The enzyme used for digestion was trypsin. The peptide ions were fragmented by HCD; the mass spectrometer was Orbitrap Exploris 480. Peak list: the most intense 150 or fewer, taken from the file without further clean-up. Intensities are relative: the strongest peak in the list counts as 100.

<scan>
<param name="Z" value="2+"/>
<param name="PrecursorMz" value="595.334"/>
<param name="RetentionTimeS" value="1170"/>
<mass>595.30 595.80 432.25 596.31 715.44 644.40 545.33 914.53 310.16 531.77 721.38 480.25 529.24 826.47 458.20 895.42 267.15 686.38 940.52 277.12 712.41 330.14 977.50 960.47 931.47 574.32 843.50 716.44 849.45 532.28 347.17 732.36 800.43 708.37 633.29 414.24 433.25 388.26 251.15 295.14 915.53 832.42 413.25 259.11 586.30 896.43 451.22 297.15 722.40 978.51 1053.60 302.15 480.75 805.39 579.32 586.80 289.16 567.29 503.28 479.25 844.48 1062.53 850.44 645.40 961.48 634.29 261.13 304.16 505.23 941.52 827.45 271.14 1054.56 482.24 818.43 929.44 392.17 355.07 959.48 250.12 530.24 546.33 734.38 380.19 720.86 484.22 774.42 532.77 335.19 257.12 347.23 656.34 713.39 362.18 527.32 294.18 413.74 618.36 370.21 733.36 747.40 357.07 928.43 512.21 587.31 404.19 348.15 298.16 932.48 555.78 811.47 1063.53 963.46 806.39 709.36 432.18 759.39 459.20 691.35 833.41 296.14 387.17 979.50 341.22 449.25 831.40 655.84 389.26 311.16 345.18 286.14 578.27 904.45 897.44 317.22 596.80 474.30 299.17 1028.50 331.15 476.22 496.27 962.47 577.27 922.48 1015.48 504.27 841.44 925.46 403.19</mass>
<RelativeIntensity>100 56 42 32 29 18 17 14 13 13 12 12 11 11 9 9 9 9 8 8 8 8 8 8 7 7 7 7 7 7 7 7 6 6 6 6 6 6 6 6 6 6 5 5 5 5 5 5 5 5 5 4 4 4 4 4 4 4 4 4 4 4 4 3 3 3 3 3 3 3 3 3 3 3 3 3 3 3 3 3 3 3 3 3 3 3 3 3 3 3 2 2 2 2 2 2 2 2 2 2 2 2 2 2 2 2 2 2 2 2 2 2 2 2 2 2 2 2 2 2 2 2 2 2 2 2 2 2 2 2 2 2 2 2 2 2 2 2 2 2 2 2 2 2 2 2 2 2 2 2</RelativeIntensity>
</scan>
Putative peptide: LVQQFADAGIK [0.90]
Modifications: none | Calculated mass: 1188.6503 Da | Share of listed intensity explained: 10% | Bond coverage: 7 of 10 | Neutral mass: 1188.653 Da
Peak labels:
317.22 y3+ +GIK
388.26 y4+ +A
503.28 y5+ +D
574.32 y6+ +A
721.38 y7+ +F
849.45 y8+ +Q
977.50 y9+ +Q
341.22 b3+ +LVQ
832.42 y8-NH3+
959.48 y9-H2O+
960.47 y9-NH3+
480.25 y9-H2O++
480.75 y9-NH3++
389.26 y4+ isotope
961.48 y9-NH3+ isotope
962.47 y9-NH3+ 2nd isotope
978.51 y9+ isotope
Probable co-eluting peptide: FFYVQTDGGR (2+, m/z 595.28): y3+ 289.16, b2+ 295.14, y4+ 404.19, b3+ 458.20, y5+ 505.23, y6+ 633.29, y7+ 732.36, y8+ 895.42